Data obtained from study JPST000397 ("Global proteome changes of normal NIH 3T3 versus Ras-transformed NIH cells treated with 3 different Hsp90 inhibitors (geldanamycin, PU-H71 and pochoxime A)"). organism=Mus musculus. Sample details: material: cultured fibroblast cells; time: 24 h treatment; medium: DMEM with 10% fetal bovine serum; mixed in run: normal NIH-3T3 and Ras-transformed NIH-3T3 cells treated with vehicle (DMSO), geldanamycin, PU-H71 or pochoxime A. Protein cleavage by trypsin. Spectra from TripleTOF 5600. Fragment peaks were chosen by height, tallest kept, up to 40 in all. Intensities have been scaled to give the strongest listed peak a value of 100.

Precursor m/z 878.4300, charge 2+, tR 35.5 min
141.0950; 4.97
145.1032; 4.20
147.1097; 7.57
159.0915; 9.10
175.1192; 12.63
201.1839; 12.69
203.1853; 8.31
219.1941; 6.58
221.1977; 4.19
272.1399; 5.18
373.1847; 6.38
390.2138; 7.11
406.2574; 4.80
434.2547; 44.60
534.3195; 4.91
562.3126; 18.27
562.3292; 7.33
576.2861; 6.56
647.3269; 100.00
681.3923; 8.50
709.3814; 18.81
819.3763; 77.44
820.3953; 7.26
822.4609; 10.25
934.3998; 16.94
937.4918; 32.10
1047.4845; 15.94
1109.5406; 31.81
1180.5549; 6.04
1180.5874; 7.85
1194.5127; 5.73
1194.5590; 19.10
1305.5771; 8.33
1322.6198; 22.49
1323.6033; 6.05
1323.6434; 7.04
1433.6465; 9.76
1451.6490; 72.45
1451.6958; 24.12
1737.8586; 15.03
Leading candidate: (itraq8)-EQFLDGDAWTNR
Certainty: 0.99
Molecular formula: C70[13C]7H114N21[15N]O25
Calculated mass: 1754.8531 Da
Precursor mass error: -4.3 ppm
Matched intensity: 70%
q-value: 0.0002
Precursor neutral mass: 1754.845 Da
Annotated peaks: Imm-W at 159.0915 | y1 at 175.1192 | y2-NH3 at 272.1399 | y3-NH3 at 373.1847 | y3 at 390.2138 | a1 at 406.2574 | b1 at 434.2547 | a2 at 534.3195 | b2 at 562.3126 | y4 at 576.2861 | y5 at 647.3269 | a3 at 681.3923 | b3 at 709.3814 | y7 at 819.3763 | b4 at 822.4609 | y8 at 934.3998 | b5 at 937.4918 | y9 at 1047.4845 | b7 at 1109.5406 | b8 at 1180.5874 | y10 at 1194.5590 | y11-NH3 at 1305.5771 | y11 at 1322.6198